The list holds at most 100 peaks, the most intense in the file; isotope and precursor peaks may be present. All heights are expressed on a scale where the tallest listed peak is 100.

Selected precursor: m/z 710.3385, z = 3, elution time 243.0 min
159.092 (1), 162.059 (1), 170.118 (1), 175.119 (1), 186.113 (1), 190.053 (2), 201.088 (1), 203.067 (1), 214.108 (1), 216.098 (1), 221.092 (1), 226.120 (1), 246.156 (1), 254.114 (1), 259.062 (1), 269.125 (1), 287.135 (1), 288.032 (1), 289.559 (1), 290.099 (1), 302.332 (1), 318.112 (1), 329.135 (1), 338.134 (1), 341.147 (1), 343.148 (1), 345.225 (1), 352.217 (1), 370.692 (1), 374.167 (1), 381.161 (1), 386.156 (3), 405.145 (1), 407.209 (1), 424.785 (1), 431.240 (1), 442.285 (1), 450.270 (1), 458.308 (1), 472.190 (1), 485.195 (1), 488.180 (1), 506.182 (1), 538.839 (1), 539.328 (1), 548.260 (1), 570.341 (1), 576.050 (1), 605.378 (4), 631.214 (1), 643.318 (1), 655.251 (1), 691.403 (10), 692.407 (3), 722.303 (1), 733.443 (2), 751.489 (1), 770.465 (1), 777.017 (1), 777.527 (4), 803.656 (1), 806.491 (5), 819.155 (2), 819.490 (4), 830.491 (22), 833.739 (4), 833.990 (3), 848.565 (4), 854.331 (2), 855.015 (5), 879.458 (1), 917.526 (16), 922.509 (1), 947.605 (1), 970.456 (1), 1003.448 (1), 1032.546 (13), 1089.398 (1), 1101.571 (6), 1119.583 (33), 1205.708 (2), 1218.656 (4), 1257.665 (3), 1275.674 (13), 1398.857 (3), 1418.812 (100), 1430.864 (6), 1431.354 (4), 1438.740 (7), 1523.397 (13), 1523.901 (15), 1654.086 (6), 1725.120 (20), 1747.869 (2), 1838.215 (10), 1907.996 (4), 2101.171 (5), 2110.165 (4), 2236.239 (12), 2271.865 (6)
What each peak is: 175.119 -> y1, 246.156 -> y2, 345.225 -> y3, 458.308 -> y4, 605.378 -> y5, 733.443 -> y6, 830.491 -> y7, 917.526 -> y8, 1032.546 -> y9, 1119.583 -> y10, 1218.656 -> y11, 1275.674 -> y12, 1438.740 -> y13, 190.053 -> b1, 318.112 -> b2, 405.145 -> b3, 854.331 -> b7, 1101.571 -> y10-H2O, 1257.665 -> y12-H2O, 254.114 -> b2-CH4SO, 341.147 -> b3-CH4SO, 488.180 -> b4-H2O, 162.059 -> a1, 269.125 -> internal TGQ-H2O, 287.135 -> internal TGQ, 290.099 -> internal SDS, 374.167 -> internal QSTG
Peptide: [Acetyl]-M[Oxidation]QSTGQYGVSDSPQFLVAR
Conf.: almost certain
Mods: acetylation on the N-terminus and oxidation on M1 | Formula: C91H141N25O32S | Calculated mass: 2127.9895 Da | Matched intensity: 32% | Bond coverage: 16 of 18 | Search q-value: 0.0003 | Protein's organism: Physcomitrium patens | Precursor neutral mass: 2127.994 Da | Order not shown by the fragments: T4-Q6

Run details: organism=Physcomitrium patens. enzyme=trypsin. The instrument used was LTQ Orbitrap Velos.